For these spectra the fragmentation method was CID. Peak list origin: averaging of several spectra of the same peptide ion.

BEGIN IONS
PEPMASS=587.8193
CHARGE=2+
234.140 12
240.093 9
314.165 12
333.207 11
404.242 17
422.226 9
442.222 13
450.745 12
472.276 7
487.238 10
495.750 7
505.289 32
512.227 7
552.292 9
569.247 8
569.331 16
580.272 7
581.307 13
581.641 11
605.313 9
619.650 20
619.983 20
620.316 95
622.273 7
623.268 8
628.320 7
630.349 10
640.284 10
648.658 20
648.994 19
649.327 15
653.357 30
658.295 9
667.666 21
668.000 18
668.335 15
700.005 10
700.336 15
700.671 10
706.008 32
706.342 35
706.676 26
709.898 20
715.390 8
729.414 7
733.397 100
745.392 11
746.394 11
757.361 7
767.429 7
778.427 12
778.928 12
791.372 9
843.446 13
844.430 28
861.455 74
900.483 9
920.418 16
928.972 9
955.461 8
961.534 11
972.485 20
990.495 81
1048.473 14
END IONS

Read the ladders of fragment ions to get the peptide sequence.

The uncharged mass of the precursor at m/z 587.8193 (2+) is 1173.624 Da.

y-ion ladder, read starting at the C-terminus, from H2O plus a proton (19.018):
y2 234.140: +215.122 = a gap that fits K + S (order open)
y3 333.207: +99.067 = V
y4 404.242: +71.035 = A
y5 505.289: +101.047 = T
y6 620.316: +115.027 = D
y7 733.397: +113.081 = L/I
y8 861.455: +128.058 = Q
y9 990.495: +129.040 = E
Final y -> MH+: 184.14 = a gap that fits A + L/I (order open)

Reading from the N-terminal end, the b series starts at a proton (1.007):
b? 314.165: +313.158 = unidentified residues
b? 442.222: +128.057 = Q

From these steps alone: {184.14}EQLDTAV{215.122}. L is written for L/I.

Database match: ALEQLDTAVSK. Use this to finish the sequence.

Gap 184.14 -> AL (184.121)
Gap 215.122 -> SK (215.127)
Calculated mass 1173.624 Da; observed 1173.624 Da.

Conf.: 0.99
Peak assignments: 733.40 [y7], 620.32 [y6], 990.50 [y9], 861.46 [y8], 505.29 [y5], 844.43 [y8-NH3], 972.49 [y9-H2O], 404.24 [y4], 442.22 [b4], 843.45 [y8-H2O], 234.14 [y2], 314.17 [b3], 333.21 [y3], 487.24 [y9-NH3^2+], 422.23 [y8-H2O^2+], 552.29 [y10^2+], 715.39 [y7-H2O], 495.75 [y9^2+]